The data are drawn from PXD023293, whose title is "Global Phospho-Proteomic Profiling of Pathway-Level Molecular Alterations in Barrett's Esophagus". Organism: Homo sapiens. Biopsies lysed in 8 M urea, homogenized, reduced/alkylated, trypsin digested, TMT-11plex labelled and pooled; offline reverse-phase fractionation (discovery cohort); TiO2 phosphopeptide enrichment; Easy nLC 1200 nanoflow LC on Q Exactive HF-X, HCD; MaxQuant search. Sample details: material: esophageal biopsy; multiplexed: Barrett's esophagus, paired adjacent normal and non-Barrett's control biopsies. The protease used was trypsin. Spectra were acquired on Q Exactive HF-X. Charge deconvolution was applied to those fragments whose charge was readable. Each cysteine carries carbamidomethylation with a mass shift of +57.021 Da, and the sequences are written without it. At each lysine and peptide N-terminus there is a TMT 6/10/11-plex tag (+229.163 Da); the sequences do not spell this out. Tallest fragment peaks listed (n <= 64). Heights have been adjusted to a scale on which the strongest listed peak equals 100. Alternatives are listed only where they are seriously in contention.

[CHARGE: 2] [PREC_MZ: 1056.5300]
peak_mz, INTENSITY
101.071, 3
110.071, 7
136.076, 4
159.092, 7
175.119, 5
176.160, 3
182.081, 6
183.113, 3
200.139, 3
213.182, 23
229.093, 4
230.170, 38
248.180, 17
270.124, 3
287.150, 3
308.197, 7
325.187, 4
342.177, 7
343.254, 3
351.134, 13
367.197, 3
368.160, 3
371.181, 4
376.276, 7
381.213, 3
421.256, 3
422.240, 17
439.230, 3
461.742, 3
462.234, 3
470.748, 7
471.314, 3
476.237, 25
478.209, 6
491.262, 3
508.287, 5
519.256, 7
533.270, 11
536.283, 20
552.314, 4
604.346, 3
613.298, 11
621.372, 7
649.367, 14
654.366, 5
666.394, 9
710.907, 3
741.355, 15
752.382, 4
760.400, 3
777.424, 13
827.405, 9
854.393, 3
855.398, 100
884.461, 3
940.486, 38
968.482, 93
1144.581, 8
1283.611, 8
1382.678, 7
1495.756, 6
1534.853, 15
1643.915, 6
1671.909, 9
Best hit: MDHQNIPPLNNLQWY, probability 99%
Mods: only the fixed ones | Chemical formula: C93[13C]4H143N24[15N]O26S | Mass error: -0.3 ppm | Cleavages seen: 9 of 14 | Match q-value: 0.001 | Protein: Gastrokine-2 (GKN2, Q86XP6) | Taxon: Homo sapiens | Precursor neutral mass: 2111.045 Da
Fragment annotation: 182.08: y1 +Y, 368.16: y2 +W, 1144.58: y9, 476.24: b2 +MD, 613.30: b3 +H, 741.36: b4 +Q, 855.40: b5 +N, 968.48: b6 +I, 533.27: b7 2+ +P, 752.38: b11 2+, 478.21: y3-H2O, 827.41: a5, 940.49: a6, 229.09: internal NN, 308.20: internal IPP, 325.19: internal NIP, 342.18: internal LNN, 422.24: internal NIPP, 439.23: internal PLNN, 536.28: internal PPLNN, 552.31: internal PLNNL, 649.37: internal PPLNNL, 101.07: imm. Q, 110.07: imm. H, 136.08: imm. Y, 159.09: imm. W, 230.17: intact tag